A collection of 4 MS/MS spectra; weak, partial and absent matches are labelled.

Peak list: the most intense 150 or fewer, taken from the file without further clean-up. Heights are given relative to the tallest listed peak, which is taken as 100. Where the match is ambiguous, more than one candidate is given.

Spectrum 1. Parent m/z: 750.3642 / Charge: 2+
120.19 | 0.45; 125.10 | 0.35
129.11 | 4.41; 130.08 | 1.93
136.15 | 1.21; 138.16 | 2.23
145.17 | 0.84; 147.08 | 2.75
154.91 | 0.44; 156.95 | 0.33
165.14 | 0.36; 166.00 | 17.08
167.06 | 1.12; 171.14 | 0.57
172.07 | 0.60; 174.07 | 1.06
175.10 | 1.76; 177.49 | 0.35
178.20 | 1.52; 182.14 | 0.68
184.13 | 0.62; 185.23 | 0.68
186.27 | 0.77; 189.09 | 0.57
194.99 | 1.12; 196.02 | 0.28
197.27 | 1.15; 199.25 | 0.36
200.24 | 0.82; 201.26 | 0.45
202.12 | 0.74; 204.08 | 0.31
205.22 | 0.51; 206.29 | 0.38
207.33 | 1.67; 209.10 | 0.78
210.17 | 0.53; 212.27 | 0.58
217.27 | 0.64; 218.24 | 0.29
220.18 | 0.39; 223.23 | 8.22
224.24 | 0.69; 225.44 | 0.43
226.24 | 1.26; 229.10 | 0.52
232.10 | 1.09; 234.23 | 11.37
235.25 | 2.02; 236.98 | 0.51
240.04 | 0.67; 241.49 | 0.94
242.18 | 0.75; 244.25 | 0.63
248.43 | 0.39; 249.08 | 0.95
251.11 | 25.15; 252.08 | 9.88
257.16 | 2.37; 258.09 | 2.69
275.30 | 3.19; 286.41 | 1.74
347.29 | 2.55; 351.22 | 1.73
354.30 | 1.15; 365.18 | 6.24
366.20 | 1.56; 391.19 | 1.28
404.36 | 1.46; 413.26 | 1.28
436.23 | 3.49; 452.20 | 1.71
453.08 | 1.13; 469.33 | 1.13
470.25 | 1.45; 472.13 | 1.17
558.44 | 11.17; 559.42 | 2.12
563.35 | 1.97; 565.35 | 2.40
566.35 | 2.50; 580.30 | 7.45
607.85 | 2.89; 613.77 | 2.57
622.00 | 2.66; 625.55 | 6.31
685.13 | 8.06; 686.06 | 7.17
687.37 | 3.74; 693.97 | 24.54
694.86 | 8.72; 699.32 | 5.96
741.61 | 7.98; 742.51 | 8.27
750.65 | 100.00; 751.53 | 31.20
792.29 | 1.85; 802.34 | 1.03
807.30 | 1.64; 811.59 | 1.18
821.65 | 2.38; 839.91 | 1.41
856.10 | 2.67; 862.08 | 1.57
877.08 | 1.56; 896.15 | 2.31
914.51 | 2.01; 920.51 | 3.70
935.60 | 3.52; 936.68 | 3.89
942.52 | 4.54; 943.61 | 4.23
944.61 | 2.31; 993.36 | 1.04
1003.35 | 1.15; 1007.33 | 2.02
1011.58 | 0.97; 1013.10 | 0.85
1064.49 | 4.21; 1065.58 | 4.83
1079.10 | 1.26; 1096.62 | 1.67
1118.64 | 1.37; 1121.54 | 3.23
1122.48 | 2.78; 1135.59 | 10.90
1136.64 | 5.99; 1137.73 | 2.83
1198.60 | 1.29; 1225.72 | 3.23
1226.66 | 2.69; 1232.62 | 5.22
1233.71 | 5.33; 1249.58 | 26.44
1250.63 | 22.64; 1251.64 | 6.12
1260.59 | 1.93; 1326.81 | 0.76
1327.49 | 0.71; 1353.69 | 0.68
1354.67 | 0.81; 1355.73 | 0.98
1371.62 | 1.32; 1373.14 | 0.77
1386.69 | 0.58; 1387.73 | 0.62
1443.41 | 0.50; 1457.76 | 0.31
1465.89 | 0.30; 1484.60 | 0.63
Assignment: not identified

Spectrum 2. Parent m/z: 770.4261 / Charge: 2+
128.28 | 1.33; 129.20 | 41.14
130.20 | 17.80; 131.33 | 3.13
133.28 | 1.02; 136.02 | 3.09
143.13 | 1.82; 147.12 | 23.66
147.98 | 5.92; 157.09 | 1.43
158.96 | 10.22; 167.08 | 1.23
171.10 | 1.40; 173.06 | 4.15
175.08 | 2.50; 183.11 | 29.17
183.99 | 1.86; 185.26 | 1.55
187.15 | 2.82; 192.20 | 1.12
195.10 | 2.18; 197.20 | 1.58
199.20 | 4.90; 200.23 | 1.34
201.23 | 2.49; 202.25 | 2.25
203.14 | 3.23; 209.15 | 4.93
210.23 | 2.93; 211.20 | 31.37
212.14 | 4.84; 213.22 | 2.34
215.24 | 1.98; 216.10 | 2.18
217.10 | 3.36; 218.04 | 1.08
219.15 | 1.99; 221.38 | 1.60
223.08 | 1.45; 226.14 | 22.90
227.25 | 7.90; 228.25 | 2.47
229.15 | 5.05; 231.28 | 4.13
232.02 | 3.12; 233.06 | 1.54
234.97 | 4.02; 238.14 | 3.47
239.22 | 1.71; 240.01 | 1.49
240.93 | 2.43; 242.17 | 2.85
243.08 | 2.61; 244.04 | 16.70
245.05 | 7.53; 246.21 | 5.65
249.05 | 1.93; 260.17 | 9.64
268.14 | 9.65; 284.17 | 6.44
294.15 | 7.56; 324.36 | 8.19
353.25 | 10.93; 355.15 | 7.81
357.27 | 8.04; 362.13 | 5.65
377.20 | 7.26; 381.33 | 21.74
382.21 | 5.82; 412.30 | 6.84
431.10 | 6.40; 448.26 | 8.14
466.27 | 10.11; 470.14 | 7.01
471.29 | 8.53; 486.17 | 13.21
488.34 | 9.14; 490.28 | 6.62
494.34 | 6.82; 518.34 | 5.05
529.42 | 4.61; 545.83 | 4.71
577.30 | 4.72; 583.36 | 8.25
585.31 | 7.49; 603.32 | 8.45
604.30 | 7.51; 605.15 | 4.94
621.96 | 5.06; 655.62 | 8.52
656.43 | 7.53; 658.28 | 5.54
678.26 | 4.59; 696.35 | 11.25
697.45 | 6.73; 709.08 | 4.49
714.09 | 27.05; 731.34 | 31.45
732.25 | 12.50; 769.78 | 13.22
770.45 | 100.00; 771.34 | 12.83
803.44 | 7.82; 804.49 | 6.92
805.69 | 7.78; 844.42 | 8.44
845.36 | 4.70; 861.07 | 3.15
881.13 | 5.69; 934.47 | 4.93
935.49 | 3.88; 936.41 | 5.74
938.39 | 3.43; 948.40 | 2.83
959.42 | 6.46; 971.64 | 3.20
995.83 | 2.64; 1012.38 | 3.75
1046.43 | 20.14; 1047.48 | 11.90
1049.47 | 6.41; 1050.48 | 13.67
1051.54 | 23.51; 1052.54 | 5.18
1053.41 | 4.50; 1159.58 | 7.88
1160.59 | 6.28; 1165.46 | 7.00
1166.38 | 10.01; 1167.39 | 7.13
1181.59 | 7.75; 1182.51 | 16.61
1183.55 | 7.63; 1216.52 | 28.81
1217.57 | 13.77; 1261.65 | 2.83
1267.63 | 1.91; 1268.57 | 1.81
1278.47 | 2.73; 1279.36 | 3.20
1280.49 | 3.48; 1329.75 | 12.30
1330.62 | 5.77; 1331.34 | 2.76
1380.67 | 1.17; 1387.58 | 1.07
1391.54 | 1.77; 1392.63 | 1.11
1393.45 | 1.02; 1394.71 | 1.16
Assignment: LPIGLSDIPGEAMVK (prob. 0.99)
PTMs: none
Precursor mass error: -0.1 ppm
Explained intensity: 37%
Bonds covered: 12 of 14
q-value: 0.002
Source protein: Casein kinase II subunit beta (CSNK2B, P67870)
Taxon: Homo sapiens
Annotation: 129.20 = y1-H2O, 147.12 = y1, 183.11 = a2, 211.20 = b2, 229.15 = y2-NH3, 324.36 = b3, 353.25 = a4, 377.20 = y3, 381.33 = b4, 382.21 = b4 13C, 448.26 = y4, 466.27 = a5, 494.34 = b5, 577.30 = y5, 696.35 = b7, 697.45 = b7 13C, 714.09 = y14^2, 731.34 = y7, 732.25 = y7 13C, 844.42 = y8, 845.36 = y8 13C, 959.42 = y9, 1046.43 = y10, 1047.48 = y10 13C, 1159.58 = y11, 1160.59 = y11 13C, 1216.52 = y12, 1217.57 = y12 13C, 1329.75 = y13, 1330.62 = y13 13C

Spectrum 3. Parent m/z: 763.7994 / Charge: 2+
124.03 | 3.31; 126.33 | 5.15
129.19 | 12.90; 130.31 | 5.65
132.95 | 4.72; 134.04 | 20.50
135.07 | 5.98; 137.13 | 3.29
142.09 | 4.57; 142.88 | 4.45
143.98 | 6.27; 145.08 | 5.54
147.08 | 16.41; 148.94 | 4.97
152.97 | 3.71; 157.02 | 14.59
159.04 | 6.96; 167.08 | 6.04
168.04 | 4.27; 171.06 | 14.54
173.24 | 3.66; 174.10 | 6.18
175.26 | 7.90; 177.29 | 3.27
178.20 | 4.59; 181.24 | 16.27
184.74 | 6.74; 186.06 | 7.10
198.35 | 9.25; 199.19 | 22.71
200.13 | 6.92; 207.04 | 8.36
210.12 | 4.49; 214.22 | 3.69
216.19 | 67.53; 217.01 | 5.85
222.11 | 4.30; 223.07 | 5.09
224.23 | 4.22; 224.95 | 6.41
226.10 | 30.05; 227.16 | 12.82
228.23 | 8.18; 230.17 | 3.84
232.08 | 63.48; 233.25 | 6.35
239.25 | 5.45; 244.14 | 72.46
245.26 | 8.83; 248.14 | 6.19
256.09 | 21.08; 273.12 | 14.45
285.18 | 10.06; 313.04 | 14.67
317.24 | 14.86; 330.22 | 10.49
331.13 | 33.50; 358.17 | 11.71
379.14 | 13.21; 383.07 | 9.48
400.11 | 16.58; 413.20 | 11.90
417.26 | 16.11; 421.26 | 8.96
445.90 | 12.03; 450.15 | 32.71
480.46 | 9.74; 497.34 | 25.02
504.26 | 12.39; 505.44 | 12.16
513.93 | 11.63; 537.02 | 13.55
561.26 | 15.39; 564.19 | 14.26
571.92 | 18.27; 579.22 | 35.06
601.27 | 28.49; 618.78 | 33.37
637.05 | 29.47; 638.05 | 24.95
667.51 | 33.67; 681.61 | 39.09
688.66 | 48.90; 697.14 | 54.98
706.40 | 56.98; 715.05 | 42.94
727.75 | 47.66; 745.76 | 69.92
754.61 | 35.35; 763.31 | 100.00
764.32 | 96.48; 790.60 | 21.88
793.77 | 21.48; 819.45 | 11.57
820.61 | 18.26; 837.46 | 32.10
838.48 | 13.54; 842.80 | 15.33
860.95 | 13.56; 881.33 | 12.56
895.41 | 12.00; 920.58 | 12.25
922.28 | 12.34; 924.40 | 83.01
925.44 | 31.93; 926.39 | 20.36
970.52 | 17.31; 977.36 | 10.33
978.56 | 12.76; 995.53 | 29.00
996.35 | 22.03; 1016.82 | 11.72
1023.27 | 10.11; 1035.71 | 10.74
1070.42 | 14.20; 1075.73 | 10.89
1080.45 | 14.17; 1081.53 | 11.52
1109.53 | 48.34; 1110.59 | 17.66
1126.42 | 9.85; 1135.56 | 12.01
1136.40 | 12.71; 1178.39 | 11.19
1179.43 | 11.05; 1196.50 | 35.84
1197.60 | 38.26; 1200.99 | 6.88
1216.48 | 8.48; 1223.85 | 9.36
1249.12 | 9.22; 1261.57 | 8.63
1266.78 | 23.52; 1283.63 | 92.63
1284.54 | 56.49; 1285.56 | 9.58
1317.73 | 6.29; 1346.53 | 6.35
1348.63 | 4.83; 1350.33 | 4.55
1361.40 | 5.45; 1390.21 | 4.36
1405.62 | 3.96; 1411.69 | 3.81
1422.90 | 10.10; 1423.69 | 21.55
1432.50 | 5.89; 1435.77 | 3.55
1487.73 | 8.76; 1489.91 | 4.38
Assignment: NESSNASEEEACEK (prob. 0.99)
PTMs: none
Precursor mass error: +0.3 ppm
Explained intensity: 31%
Bonds covered: 10 of 13
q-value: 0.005
Source protein: Ran-binding protein 3 (RANBP3, Q9H6Z4)
Taxon: Homo sapiens
Annotation: 129.19 = y1-H2O, 147.08 = y1, 216.19 = a2, 226.10 = b2-H2O, 244.14 = b2, 331.13 = b3, 379.14 = y3, 400.11 = b4-H2O, 450.15 = y4, 504.26 = a5, 561.26 = y5-H2O, 579.22 = y5, 754.61 = parent-H2O^2, 819.45 = b8 or y7-H2O, 837.46 = y7, 838.48 = y7 13C, 924.40 = y8, 925.44 = y8 13C, 995.53 = y9, 996.35 = y9 13C, 1109.53 = y10, 1110.59 = y10 13C, 1196.50 = y11, 1283.63 = y12, 1284.54 = y12 13C

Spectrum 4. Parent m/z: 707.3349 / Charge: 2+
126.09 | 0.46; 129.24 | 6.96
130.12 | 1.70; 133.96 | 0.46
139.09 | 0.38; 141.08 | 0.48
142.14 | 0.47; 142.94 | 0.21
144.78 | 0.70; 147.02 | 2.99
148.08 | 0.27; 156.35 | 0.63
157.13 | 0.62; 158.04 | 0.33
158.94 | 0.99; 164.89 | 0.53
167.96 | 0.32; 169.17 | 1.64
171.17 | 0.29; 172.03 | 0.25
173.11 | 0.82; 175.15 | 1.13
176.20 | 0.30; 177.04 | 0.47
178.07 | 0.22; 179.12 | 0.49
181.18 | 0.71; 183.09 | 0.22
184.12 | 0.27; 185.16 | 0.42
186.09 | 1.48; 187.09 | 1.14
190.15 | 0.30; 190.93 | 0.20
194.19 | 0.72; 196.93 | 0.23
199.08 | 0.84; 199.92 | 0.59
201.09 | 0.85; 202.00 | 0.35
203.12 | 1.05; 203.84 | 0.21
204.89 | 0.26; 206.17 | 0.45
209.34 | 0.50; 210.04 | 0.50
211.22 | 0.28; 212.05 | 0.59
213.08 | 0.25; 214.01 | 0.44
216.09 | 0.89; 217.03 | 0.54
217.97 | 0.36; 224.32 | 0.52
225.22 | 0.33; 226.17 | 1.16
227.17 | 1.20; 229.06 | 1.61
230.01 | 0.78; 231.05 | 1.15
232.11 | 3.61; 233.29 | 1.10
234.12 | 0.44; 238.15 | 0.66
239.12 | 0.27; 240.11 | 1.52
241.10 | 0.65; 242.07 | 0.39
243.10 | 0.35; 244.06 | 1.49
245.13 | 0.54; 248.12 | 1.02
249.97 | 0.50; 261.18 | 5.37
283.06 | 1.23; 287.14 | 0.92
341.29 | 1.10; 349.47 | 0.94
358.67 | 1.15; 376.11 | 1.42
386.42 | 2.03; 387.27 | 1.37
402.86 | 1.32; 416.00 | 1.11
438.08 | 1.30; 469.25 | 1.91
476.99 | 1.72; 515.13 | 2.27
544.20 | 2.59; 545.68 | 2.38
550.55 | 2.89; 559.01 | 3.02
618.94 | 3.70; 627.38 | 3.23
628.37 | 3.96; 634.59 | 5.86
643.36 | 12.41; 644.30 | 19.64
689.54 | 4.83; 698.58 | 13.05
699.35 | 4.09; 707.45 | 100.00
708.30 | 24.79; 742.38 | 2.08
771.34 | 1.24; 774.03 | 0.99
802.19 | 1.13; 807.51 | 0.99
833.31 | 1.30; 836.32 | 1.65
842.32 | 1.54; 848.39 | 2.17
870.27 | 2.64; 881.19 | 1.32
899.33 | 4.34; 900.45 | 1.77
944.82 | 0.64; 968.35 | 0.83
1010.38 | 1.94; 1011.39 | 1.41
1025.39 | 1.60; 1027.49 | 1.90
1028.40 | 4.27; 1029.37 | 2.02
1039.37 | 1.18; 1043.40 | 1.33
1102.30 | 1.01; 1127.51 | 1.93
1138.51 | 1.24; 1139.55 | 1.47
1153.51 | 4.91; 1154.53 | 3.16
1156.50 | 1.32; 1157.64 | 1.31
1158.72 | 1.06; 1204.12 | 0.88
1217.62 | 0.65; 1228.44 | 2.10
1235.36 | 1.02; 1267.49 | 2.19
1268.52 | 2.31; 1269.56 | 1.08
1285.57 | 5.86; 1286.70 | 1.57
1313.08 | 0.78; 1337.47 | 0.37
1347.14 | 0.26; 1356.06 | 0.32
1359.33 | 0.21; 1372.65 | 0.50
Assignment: KGTVEGFEPADNK, carrying a sodium ion in place of a proton (+21.982 Da) at an undetermined site (prob. 0.90)
Source protein: Signal recognition particle 14 kDa protein (SRP14, P37108)
Taxon: Homo sapiens
Annotation: 147.02 = y1, 169.17 = b2-NH3, 186.09 = b2, 244.06 = y2-NH3, 261.18 = y2, 287.14 = b3, 376.11 = y3, 544.20 = y5, 643.36 = y12^2, 698.58 = parent-H2O^2, 870.27 = b8, 899.33 = y8, 900.45 = y8 13C, 1010.38 = y9-H2O, 1028.40 = y9, 1029.37 = y9 13C, 1127.51 = y10, 1153.51 = b11, 1154.53 = b11 13C, 1228.44 = y11, 1267.49 = b12, 1268.52 = y12-NH3, 1269.56 = y12-NH3 13C, 1285.57 = y12, 1286.70 = y12 13C

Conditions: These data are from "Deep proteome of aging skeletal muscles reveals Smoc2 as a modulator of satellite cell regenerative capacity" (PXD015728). organism=Homo sapiens. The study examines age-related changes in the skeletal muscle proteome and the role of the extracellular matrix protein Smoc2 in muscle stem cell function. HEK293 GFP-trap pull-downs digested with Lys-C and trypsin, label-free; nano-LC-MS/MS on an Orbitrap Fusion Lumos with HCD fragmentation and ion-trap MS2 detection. The protease used was trypsin. Data were collected on Orbitrap Fusion Lumos. Low-resolution MS/MS; allow 0.5 m/z on fragment masses.